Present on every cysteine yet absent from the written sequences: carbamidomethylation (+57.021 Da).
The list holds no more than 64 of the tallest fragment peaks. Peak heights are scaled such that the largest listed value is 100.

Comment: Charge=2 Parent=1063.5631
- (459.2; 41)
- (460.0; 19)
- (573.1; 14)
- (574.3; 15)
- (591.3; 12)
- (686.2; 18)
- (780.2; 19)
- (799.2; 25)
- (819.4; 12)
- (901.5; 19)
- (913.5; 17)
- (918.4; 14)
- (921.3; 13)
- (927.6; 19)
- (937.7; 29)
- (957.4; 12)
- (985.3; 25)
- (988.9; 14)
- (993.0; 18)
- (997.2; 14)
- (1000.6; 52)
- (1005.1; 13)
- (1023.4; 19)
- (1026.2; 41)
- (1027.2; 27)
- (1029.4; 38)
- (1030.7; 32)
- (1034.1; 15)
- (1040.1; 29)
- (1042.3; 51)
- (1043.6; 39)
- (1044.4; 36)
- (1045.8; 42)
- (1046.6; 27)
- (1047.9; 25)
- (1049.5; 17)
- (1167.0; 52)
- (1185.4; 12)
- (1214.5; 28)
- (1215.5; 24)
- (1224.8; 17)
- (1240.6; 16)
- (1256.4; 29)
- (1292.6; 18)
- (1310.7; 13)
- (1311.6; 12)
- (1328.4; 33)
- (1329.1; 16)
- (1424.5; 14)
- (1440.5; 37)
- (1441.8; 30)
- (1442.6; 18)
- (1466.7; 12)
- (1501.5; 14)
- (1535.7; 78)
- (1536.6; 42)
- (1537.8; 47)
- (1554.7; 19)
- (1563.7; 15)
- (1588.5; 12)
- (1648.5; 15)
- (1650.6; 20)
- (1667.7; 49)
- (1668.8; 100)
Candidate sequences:
  NVTYLPQGQNVLLNLPTQN, probability 0.90
PTMs: none | Monoisotopic mass: 2125.1168 Da | Precursor error: -2.4 ppm | Matched intensity: 28% | Bond coverage: 6 of 18 | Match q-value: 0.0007 | Precursor neutral mass: 2125.112 Da
What each peak is: {"1535.7": "y14", "1667.7": "b15", "1536.6": "y14 13C", "459.2": "y4", "1440.5": "b13", "1214.5": "b11", "799.2": "y7 or b7-NH3", "1215.5": "b11 13C", "1650.6": "b15-NH3", "1554.7": "b14", "1292.6": "y12-H2O", "686.2": "y6", "574.3": "b5-NH3", "573.1": "b5-H2O", "1310.7": "y12", "591.3": "b5", "1311.6": "y12 13C"}

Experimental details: The material is from Pieris rapae rapae. The study characterizes the sperm proteome of the Cabbage White butterfly, comparing fertilizing eupyrene sperm with anucleate apyrene sperm. Sperm morphs were separated by panning from wild-caught adult males, pooled three males per biological replicate (six per morph), and analyzed label-free with technical replicates. Conditions of this sample: health: wild-caught adult male. Enzymatic digestion was performed using trypsin. Fragmentation: CID; instrument: Orbitrap Fusion Lumos. Fragment m/z values are accurate only to about 0.5.